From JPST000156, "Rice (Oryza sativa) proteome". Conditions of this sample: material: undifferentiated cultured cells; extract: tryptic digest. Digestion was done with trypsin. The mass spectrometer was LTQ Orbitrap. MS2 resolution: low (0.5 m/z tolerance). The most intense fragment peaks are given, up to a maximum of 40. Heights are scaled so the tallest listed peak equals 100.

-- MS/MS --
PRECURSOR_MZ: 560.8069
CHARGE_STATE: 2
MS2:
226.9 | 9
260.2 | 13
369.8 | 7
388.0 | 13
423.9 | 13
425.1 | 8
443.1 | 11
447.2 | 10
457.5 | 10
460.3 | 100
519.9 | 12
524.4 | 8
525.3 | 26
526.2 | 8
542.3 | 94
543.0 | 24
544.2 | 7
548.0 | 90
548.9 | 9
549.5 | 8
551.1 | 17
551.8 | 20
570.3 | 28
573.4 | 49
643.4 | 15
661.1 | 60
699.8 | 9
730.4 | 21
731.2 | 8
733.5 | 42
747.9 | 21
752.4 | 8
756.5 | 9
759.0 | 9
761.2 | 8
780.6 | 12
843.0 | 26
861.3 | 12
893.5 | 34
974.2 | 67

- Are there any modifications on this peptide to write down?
  The answer is yes: cyclisation to pyroglutamate on the N-terminus and carbamidomethylation on C4.

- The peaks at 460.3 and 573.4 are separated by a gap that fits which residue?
  They sit 113.1 apart, and that matches leucine or isoleucine (L/I) (residue mass 113.1).

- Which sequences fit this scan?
  [Gln->pyro-Glu]-QYLC[Carbamidomethyl]LSLLK
Confidence in the match: near certain, 99%

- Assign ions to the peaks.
  260.2: y2
369.8: b3-H2O
388.0: b3
423.9: y7++
443.1: y4-NH3
460.3: y4
548.0: b4
548.9: b4 M+1
551.8: precursor-H2O++
573.4: y5
661.1: b5
733.5: y6
861.3: b7
974.2: b8